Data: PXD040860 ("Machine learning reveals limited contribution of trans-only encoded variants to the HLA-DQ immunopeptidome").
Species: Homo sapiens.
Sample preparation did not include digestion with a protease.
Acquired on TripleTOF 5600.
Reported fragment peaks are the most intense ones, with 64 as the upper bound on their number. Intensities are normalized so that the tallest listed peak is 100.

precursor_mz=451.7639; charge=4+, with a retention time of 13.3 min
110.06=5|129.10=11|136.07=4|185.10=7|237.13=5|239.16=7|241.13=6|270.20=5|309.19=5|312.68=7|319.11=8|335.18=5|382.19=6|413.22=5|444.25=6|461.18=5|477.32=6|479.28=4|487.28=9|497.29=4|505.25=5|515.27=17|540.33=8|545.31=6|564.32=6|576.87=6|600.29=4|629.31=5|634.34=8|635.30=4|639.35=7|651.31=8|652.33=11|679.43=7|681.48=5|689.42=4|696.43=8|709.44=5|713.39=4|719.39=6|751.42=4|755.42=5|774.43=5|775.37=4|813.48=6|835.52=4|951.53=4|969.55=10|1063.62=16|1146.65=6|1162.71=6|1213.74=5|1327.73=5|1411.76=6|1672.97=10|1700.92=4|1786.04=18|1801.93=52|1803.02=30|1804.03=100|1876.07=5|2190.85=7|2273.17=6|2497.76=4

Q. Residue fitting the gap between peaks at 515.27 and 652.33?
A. With a residue mass of 137.06, histidine (H) matches the gap of 137.06.

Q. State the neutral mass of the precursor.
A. Evaluating 4 × (m/z − 1.00728) gives 1803.026 Da.

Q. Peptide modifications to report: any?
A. Negative.

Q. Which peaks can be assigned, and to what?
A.
515.27,b4
1063.62,b9
652.33,b5
1672.97,b14
634.34,b5-18
576.87,y10(2+)
564.32,y14(3+)
477.32,y8(2+)
382.19,b6-17(2+)
270.20,b2
635.30,b5-17

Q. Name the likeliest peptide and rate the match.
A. IRMNHQALVRKLPDL
Confidence in the match: secure